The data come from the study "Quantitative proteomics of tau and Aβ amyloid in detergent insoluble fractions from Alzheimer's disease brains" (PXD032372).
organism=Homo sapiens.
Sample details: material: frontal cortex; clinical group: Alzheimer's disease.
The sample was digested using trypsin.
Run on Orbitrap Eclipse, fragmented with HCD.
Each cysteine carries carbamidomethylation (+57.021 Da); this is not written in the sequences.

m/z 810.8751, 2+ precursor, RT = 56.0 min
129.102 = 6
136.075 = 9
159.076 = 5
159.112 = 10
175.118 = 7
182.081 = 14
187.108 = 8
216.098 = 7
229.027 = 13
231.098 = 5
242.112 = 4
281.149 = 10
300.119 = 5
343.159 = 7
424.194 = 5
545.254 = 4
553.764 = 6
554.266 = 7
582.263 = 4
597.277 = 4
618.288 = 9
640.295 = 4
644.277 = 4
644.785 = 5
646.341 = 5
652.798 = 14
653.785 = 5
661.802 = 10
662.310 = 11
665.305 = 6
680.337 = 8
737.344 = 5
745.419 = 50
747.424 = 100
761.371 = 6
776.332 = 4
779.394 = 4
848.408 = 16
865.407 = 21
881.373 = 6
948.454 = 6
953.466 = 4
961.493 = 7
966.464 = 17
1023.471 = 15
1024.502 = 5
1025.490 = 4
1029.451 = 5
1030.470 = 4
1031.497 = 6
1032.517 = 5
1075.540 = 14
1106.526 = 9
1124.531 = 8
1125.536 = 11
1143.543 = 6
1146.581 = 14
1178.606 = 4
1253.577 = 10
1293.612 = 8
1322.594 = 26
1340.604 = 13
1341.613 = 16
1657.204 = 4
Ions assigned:
182.081,y1 +Y
281.149,y2 +V
343.159,b4
680.337,b7 +VTH
737.344,b8 +G
865.407,b9 +Q
966.464,b10 +T
1023.471,b11 +G
1124.531,b12 +T
1253.577,b13 +E
1340.604,b14 +S
948.454,b10-H2O
1106.526,b12-H2O
553.764,b12-H2O(2+)
554.266,b12-NH3(2+)
618.288,b13-H2O(2+)
1322.594,b14-H2O
661.802,b14-H2O(2+)
424.194,internal THGQ
136.075,Imm-Y
1125.536,b12+i
1341.613,b14+i
Match: GGLDVTHGQTGTESVY - 0.99
PTMs: none; Chemical formula: C68H105N19O27; Precursor mass error: -4.4 ppm; Taxon: Homo sapiens; Cleavage: one end was not made by the enzyme